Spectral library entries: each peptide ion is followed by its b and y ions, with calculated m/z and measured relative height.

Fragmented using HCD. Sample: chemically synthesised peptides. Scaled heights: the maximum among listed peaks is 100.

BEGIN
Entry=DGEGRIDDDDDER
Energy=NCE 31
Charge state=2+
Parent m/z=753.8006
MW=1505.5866
M/Z        I          Ion
696.287    100        y12²⁺
304.162    93         y2
1203.440   58         b11
603.255    27         y10²⁺
1088.413   25         b10
175.119    19         y1
858.359    19         b8
973.386    18         b9
649.242    16         y5
743.332    14         b7
419.188    12         y3
534.215    11         y4
764.269    8          y6
1332.482   6          b12
515.221    4          b5
879.296    4          y7
602.223    2          b11²⁺
END

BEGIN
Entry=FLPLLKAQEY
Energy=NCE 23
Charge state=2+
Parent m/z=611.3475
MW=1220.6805
M/Z        I          Ion
481.271    100        y8²⁺
961.535    27         y8
261.160    11         b2
751.398    4          y6
182.081    2          y1
638.314    2          y5
864.483    2          y7
537.813    1          y9²⁺
911.571    1          b8
END

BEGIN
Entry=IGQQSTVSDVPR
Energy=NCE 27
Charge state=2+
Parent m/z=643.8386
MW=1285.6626
M/Z        I          Ion
860.447    100        y8
573.299    87         y5
988.506    59         y9
272.172    54         y2
773.415    52         y7
299.171    46         b3
672.367    46         y6
371.240    37         y3
427.230    25         b4
486.267    19         y4
1173.586   19         y11
558.786    14         y10²⁺
171.113    9          b2
494.757    8          y9²⁺
514.262    8          b5
587.297    8          y11²⁺
175.119    5          y1
714.378    4          b7
916.437    4          b9
615.310    3          b6
1015.505   3          b10
1116.564   3          y10
END

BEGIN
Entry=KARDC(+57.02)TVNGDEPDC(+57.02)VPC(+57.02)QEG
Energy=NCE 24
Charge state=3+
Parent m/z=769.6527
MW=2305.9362
M/Z        I          Ion
859.367    100        b15²⁺
590.224    36         y5
1051.938   14         b18²⁺
809.833    13         b14²⁺
987.909    12         b17²⁺
623.778    7          b11²⁺
729.818    5          b13²⁺
333.140    4          y3
559.256    3          b10²⁺
907.893    3          b16²⁺
205.082    2          y2
416.211    2          b7²⁺
473.232    2          b8²⁺
493.171    2          y4
689.292    2          y6
1061.403   1          y9
1117.505   1          b10
1246.548   1          b11
END

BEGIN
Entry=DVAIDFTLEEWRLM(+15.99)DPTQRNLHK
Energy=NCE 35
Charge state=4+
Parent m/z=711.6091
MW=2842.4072
M/Z        I          Ion
215.103    100        b2
497.283    66         y8²⁺
286.140    62         b3
993.559    31         y8
147.113    23         y1
1041.531   18         y16²⁺
984.989    16         y15²⁺
816.393    13         b20³⁺
815.737    11         y19³⁺
284.172    10         y2
855.946    10         y13²⁺
1092.055   9          y17²⁺
853.432    8          y20³⁺
920.468    8          y14²⁺
1223.103   8          y19²⁺
1224.087   8          b20²⁺
728.372    7          y17³⁺
777.395    7          y18³⁺
1165.589   6          y18²⁺
399.224    5          b4
877.111    5          y21³⁺
694.690    3          y16³⁺
762.907    3          y12²⁺
667.400    2          y5
END

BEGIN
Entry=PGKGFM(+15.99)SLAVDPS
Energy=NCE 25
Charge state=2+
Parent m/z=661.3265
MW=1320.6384
M/Z        I          Ion
203.103    100        y2
1119.550   35         b11
560.279    27         b11²⁺
318.130    26         y3
1004.523   12         b10
834.418    4          b8
905.455    4          b9
453.231    3          b9²⁺
283.176    2          b3
488.235    2          y5
502.765    2          b10²⁺
608.805    2          b12²⁺
634.302    2          b6
417.198    1          y4
END

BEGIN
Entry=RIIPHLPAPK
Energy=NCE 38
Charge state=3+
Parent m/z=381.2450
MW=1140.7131
M/Z        I          Ion
383.277    100        b3
244.166    77         y2
480.329    40         b4
309.198    35         b5²⁺
617.388    34         b5
147.113    33         y1
270.192    16         b2
315.203    11         y3
412.255    11         y4
365.740    8          b6²⁺
730.472    4          b6
240.668    2          b4²⁺
525.340    2          y5
206.631    1          y4²⁺
414.266    1          b7²⁺
END